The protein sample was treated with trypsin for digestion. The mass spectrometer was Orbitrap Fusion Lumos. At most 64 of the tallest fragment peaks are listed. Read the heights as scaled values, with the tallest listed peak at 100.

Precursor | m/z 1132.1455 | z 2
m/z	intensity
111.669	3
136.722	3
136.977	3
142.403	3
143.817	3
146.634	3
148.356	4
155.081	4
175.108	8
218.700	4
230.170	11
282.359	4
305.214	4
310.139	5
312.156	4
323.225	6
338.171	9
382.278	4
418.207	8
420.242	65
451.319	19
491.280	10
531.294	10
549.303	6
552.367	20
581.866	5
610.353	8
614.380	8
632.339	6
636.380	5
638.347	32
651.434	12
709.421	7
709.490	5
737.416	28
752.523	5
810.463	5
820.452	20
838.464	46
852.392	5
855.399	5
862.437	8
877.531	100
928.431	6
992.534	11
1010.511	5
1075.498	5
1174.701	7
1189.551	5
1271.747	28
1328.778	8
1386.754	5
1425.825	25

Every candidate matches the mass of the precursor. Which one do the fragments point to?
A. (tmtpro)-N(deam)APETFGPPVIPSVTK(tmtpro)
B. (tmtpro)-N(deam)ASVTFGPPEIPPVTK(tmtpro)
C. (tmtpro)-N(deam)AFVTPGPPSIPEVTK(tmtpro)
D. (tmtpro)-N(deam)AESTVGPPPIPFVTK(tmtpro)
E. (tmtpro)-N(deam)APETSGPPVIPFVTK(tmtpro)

C ((tmtpro)-N(deam)AFVTPGPPSIPEVTK(tmtpro)). b and y ions that find a matching peak: 5 for A, 5 for B, 16 for C, 5 for D and 5 for E.

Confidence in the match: almost certain, 99%
Peak labels: 155.081 -> internal PG | 305.214 -> cleaved tag | 420.242 -> b1 | 451.319 -> y1 | 491.280 -> b2 | 549.303 -> internal PGPPSI | 552.367 -> y2 | 610.353 -> a3 | 636.380 -> y9(2+) | 638.347 -> b3 | 651.434 -> y3 | 709.421 -> a4 | 737.416 -> b4 | 810.463 -> a5 | 820.452 -> b5-H2O | 838.464 -> b5 | 877.531 -> y5 | 992.534 -> b7 | 1174.701 -> y8 | 1271.747 -> y9 | 1328.778 -> y10 | 1386.754 -> b11 | 1425.825 -> y11